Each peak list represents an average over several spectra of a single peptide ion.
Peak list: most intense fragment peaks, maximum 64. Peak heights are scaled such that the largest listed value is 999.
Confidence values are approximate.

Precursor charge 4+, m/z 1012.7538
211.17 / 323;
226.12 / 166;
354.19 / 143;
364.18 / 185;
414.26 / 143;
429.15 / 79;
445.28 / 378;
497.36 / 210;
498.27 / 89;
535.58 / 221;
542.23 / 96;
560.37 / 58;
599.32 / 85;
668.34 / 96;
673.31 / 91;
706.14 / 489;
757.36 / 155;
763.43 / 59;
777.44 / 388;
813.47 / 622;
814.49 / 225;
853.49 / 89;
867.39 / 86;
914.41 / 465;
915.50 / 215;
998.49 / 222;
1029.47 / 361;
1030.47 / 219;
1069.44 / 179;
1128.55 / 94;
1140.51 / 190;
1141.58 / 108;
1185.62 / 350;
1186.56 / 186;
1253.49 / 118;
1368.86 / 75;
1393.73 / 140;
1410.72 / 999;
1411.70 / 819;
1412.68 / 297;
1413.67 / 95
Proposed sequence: PDASEQELQAALDNAWVSEFLPLLPQGVDTPVGDQAAR
Estimated probability: 0.90
Monoisotopic mass: 4046.9862 Da | Protein: Glutathione/L-cysteine transport system ATP-binding/permease protein CydD (cydD, P29018) | Location: 448-485 | Protein's organism: Escherichia coli
Explained peaks:
| m/z | ion |
|---|---|
| 1410.72 | y14 |
| 1411.70 | y14 M+1 |
| 813.47 | y8 |
| 706.14 | y14++ |
| 914.41 | y9 |
| 777.44 | b15++ |
| 445.28 | y4 |
| 1029.47 | y10 |
| 1185.62 | y12 |
| 814.49 | y8 M+1 |
| 998.49 | b9 |
| 1030.47 | y10 M+1 |
| 915.50 | y9 M+1 |
| 1140.51 | b11 |
| 1186.56 | y12 M+1 |
| 1069.44 | b10 |
| 757.36 | b7 |
| 354.19 | b4-NH3 |
| 1393.73 | y14-NH3 |
| 1253.49 | b12 |
| 1141.58 | b11 M+1 |
| 542.23 | y5-H2O |
| 1128.55 | y11 |
| 867.39 | y17++ |
| 599.32 | y6-H2O |
| 560.37 | y5 |

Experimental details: The sample was sourced from Escherichia coli. Fragmentation: HCD. Fragment m/z values are accurate only to about 0.5.